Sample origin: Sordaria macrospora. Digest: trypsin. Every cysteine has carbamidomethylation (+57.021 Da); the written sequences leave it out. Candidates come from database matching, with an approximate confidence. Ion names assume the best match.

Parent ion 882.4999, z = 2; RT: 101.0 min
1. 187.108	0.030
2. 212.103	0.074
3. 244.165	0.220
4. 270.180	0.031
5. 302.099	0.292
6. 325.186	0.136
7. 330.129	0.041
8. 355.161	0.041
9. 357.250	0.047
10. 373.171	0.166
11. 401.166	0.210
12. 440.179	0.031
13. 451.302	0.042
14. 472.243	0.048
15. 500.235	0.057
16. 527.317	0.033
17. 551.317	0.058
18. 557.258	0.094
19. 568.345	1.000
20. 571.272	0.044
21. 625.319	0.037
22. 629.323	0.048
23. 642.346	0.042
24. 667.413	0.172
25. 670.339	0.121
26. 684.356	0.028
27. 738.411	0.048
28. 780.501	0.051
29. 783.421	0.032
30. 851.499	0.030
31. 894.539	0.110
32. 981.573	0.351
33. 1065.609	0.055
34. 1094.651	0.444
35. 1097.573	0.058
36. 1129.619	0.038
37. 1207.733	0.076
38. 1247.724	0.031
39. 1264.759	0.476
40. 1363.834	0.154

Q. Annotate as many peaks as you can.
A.
ion	m/z
internal PN	212.103
y2	244.165
internal VGI	270.180
b3	302.099
internal PNL	325.186
internal DDV	330.129
y3	357.250
a4	373.171
b4	401.166
a5	472.243
b5	500.235
y5-NH3	551.317
b6	557.258
y5	568.345
a7	642.346
y6	667.413
b7	670.339
y7	780.501
b8	783.421
y8	894.539
y9	981.573
y10	1094.651
b11	1097.573
y11	1207.733
y12-NH3	1247.724
y12	1264.759
y13	1363.834

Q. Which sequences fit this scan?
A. ADDVVGILSNIVPNLPK
ID confidence: 0.99